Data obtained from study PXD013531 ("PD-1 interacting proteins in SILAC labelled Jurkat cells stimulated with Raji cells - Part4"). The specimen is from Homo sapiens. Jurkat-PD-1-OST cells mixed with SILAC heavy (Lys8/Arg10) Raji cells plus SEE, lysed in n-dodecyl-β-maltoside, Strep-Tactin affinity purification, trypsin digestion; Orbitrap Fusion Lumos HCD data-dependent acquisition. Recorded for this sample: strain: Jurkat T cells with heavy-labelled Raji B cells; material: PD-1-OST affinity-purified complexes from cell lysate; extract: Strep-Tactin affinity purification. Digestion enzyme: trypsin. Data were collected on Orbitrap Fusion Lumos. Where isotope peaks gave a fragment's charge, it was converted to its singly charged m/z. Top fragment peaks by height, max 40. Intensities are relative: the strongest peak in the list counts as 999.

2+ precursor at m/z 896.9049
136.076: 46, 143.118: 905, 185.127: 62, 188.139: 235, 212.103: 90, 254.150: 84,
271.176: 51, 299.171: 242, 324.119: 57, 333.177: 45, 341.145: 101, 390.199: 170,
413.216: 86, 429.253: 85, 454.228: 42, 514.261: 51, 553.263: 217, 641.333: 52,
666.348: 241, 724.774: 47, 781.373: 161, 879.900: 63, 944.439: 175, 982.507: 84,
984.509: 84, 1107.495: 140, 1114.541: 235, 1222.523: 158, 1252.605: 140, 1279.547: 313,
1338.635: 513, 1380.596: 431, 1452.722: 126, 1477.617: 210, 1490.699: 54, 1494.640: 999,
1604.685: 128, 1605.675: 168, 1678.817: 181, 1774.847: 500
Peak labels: 1494.640 -> y13, 143.118 -> a1, 1380.596 -> y12, 1279.547 -> y11, 299.171 -> b2, 666.348 -> y6, 553.263 -> y5, 1477.617 -> y13-17, 944.439 -> y8, 390.199 -> y4, 1605.675 -> y14-17, 781.373 -> y7, 1222.523 -> y10, 1107.495 -> y9, 1604.685 -> y14-18, 413.216 -> b3, 514.261 -> b4, 271.176 -> a2, 136.076 -> imm. Y, 333.177 -> y3
Rank 1: (cam)-IQNTGDYYDLYGGEK
Reliability: 65%
Precursor neutral mass: 1791.795 Da